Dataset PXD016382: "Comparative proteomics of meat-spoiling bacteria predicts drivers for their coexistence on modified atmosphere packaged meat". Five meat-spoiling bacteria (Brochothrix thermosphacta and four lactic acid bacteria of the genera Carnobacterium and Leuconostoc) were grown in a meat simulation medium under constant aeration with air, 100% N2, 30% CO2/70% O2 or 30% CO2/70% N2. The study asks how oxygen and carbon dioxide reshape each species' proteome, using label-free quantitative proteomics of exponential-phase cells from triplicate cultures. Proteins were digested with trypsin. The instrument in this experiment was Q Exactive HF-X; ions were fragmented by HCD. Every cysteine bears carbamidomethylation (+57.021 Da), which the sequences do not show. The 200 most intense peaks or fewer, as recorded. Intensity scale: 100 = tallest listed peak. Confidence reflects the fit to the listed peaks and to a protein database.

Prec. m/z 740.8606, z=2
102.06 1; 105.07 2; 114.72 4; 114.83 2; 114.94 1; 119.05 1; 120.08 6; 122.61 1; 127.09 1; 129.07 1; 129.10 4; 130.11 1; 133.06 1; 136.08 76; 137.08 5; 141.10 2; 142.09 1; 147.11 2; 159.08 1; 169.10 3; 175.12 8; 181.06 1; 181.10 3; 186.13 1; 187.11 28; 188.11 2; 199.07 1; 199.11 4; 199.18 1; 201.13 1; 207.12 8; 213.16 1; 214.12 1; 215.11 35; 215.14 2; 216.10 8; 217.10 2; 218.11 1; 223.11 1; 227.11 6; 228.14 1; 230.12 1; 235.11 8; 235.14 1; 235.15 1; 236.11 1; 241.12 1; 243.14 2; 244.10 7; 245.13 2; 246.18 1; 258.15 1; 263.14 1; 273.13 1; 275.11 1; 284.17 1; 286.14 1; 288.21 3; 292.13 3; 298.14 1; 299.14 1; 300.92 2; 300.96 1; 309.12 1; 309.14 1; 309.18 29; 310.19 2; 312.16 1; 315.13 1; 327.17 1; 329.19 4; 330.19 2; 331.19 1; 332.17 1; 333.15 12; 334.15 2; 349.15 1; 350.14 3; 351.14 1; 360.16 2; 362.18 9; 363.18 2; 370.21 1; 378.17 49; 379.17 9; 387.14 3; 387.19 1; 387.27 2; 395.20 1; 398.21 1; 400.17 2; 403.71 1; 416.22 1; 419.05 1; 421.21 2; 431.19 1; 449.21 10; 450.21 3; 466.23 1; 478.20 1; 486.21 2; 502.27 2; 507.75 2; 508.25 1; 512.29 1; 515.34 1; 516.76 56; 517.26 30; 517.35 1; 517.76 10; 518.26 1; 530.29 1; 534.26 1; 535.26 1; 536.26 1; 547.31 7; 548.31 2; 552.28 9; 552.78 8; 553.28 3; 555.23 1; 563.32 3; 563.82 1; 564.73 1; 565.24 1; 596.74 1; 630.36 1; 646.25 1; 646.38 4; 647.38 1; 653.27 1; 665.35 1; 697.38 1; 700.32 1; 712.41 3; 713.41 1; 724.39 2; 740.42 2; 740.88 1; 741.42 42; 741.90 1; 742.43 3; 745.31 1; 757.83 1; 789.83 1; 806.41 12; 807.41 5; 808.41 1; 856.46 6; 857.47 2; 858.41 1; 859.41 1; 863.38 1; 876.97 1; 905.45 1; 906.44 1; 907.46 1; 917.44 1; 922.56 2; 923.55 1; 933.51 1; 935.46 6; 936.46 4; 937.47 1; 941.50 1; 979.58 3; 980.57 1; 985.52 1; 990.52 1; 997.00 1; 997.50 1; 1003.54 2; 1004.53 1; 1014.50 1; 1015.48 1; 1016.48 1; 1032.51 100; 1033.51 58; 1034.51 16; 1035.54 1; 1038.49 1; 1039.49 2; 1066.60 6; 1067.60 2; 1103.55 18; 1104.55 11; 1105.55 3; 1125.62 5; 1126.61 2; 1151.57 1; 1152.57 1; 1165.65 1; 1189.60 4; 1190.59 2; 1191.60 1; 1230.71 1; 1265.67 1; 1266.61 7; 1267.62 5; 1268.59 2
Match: DVYAPECVCVLR, 0.99
PTMs: only the fixed ones
Mass error: +14.6 ppm
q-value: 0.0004
Protein's organism: Carnobacterium maltaromaticum
Peaks accounted for: 1032.51: y8, 136.08: Imm-Y, 1033.51: y8 13C, 516.76: y8 2+, 378.17: b3, 215.11: b2, 517.26: y8 2+ 13C, 187.11: a2, 1103.55: y9, 1034.51: y8 13C2, 806.41: y6, 1104.55: y9 13C, 449.21: b4, 517.76: y8 2+ 13C2, 552.28: y9 2+, 379.17: b3 13C, 207.12: internal YA-CO, 235.11: internal YA, 175.12: y1, 552.78: y9 2+ 13C, 1266.61: y10, 547.31: y4, 227.11: internal PE, 935.46: y7, 137.08: Imm-Y 13C, 1267.62: y10 13C, 807.41: y6 13C, 936.46: y7 13C, 646.38: y5, 199.11: internal PE-CO, 288.21: y2, 387.14: internal PEC, 169.10: internal AP, 450.21: b4 13C, 1105.55: y9 13C2, 553.28: y9 2+ 13C2, 360.16: b3-H2O, 387.27: y3, 188.11: a2 13C, 421.21: a4, 486.21: internal PECV, 507.75: y8-H2O 2+, 548.31: y4 13C, 141.10: internal AP-CO, 1015.48: y8-NH3, 808.41: y6 13C2, 298.14: internal APE, 508.25: y8-H2O 2+ 13C, 1016.48: y8-NH3 13C, 647.38: y5 13C, 395.20: y6-NH3 2+, 937.47: y7 13C2, 332.17: internal YAP, 236.11: internal YA 13C, 263.14: internal VY, 1014.50: y8-H2O, 745.31: internal PECVCV, 518.26: y8 2+ 13C3, 235.15: internal VY-CO, 403.71: y6 2+, 213.16: internal VL, 102.06: Imm-E, 917.44: y7-H2O, 530.29: y4-NH3
Probable co-eluting peptide: TGASVSGPIPLPTER (2+), giving 159.08: b2, 230.12: b3, 416.22: b5, 502.27: y4, 712.41: y6, 1066.60: y10